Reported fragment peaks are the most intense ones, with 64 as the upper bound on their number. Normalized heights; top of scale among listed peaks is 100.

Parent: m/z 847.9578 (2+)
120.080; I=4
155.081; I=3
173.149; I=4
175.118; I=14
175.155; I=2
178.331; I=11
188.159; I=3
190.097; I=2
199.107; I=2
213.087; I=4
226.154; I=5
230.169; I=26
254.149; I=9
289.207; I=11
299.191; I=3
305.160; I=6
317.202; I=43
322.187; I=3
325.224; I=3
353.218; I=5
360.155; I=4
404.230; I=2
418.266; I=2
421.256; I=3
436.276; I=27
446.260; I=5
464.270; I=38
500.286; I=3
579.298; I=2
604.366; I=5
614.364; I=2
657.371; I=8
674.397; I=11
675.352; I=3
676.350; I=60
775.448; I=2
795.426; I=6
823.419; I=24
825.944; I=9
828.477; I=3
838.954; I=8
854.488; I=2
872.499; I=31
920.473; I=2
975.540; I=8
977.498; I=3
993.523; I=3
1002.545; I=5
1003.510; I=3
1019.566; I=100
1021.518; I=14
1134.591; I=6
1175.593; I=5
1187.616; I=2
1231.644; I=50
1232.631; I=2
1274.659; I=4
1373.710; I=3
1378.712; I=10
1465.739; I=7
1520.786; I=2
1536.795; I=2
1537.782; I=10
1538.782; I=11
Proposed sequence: [TMT6plex]-SFPDFPTPGVVFR
How sure: 0.99
Molecular formula: C79[13C]4H120N17[15N]O20 | Intensity explained: 84% | Bond coverage: 11 of 12 | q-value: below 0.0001 | From protein: Adenine phosphoribosyltransferase (APRT, P07741) | Organism: Homo sapiens | Precursor neutral mass: 1693.901 Da | Order not fixed by the main ion series: P8-G9
Assigned peaks:
* 120.080 = imm(F)
* 155.081 = int. PG
* 175.118 = y1+
* 199.107 = int. PT
* 213.087 = int. PD
* 230.169 = tag ion
* 254.149 = int. PGV
* 289.207 = a1+
* 305.160 = y2-NH3+
* 317.202 = b1+
* 322.187 = y2+
* 353.218 = int. PGVV
* 360.155 = int. FPD
* 404.230 = y3-NH3+
* 421.256 = y3+
* 436.276 = a2+
* 446.260 = b2-H2O+
* 464.270 = b2+
* 500.286 = int. PGVVF
* 657.371 = y6-NH3+
* 674.397 = y6+
* 676.350 = b4+
* 775.448 = y7+
* 795.426 = a5+
* 823.419 = b5+
* 838.954 = p-H2O++
* 854.488 = y8-H2O+
* 872.499 = y8+
* 920.473 = b6+
* 993.523 = a7+
* 1002.545 = y9-NH3+
* 1003.510 = b7-H2O+
* 1019.566 = y9+
* 1021.518 = b7+
* 1134.591 = y10+
* 1175.593 = b9+
* 1231.644 = y11+
* 1274.659 = b10+
* 1378.712 = y12+
* 1520.786 = b12+

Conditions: Organism(s): Homo sapiens. The sample: material: cultured cells. The proteins were cleaved with trypsin. Setup: Orbitrap Fusion Lumos, HCD.